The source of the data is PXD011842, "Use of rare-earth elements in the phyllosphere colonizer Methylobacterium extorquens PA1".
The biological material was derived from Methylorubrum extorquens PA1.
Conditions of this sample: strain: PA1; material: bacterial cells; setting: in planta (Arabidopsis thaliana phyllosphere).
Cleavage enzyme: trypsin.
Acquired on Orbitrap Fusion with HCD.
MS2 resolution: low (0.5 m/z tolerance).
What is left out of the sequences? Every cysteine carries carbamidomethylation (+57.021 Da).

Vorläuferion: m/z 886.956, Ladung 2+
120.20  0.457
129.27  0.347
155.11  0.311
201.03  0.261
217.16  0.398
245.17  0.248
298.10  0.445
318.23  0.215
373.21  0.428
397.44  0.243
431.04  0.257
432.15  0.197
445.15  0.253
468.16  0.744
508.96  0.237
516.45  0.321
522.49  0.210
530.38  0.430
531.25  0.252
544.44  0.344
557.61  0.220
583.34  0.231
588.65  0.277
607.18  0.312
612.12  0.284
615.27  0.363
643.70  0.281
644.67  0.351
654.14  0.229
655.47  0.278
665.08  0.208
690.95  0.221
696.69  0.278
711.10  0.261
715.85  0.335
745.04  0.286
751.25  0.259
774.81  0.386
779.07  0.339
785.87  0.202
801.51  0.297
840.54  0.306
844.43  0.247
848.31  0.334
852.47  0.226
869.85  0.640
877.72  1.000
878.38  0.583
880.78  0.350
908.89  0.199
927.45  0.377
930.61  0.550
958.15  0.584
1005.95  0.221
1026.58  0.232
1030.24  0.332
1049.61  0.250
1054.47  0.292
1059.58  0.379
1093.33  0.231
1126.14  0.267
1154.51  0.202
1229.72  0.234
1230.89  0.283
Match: FPAEVAVEGDDIVINGK (prob. 99%)
Elemental formula: C79H125N19O27; Matched intensity: 27%; Cleavages seen: 9 of 16; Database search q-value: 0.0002; Precursor neutral mass: 1771.897 Da; Residues whose order the peaks leave open: F1-P2, A3-E4, G9-D11, V13-I14, N15-K17
Peak annotations:
- y1-H2O, 129.27
- a2, 217.16
- b2, 245.17
- b3-H2O, 298.10
- y3, 318.23
- b4, 445.15
- y5, 530.38
- b5, 544.44
- b6, 615.27
- y6, 643.70
- y13++, 665.08
- p-H2O++, 877.72
- y9, 930.61
- y10, 1059.58
- y12, 1229.72